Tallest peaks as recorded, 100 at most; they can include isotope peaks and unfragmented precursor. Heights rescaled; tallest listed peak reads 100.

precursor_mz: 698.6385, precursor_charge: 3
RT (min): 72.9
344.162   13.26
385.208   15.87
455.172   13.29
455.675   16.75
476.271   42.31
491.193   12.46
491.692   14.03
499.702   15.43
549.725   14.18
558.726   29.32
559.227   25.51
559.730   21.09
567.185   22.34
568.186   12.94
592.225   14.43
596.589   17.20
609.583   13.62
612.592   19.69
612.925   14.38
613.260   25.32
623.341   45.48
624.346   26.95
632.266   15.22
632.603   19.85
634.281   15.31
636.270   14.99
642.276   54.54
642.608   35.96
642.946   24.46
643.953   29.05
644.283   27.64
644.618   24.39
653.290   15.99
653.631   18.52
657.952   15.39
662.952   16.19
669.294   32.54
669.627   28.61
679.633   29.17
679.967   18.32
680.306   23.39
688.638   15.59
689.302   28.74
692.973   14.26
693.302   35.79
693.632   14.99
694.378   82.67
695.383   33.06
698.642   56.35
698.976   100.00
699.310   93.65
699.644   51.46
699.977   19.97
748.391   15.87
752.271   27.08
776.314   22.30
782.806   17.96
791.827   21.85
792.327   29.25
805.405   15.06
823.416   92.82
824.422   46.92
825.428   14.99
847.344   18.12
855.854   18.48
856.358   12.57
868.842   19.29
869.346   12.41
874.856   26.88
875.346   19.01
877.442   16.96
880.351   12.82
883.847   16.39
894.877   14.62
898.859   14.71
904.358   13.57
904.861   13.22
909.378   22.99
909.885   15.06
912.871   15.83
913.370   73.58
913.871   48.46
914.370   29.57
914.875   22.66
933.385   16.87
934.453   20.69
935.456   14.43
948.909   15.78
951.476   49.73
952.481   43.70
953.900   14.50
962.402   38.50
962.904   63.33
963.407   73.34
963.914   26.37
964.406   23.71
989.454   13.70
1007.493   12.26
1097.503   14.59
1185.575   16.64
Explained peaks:
  476.271 y4+
  623.341 y5+
  694.378 y6+
  823.416 y7+
  951.476 y8+
  1185.575 y10+
  912.871 y15++
  962.402 y16++
  679.633 y17+++
  805.405 y7-H2O+
  934.453 y8-NH3+
  1097.503 y9-NH3+
  904.358 y15-NH3++
  698.642 precursor+++
  624.346 y5+ iso1
  679.967 y17+++ iso1
  680.306 y17+++ iso2
  695.383 y6+ iso1
  698.976 precursor+++ iso1
  699.310 precursor+++ iso2
  699.644 precursor+++ iso3
  824.422 y7+ iso1
  825.428 y7+ iso2
  904.861 y15-NH3++ iso1
  935.456 y8-NH3+ iso1
  952.481 y8+ iso1
  962.904 y16++ iso1
  963.407 y16++ iso2
  963.914 y16++ iso3
Potential peptides:
1. GIVDQSQQAYQEAFEISK and an iron(III) ion in place of three protons (+52.911 Da), position not fixed by the fragments: 90%
Protein: 14-3-3 protein zeta/delta (YWHAZ, P63104); Location: 140-157; Protein's organism: Homo sapiens

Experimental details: The sample is from Homo sapiens. Sample details: material: cerebral cortex; clinical group: Alzheimer disease; extract: sarkosyl-insoluble fraction. enzyme=trypsin. The peptides were measured on timsTOF Pro.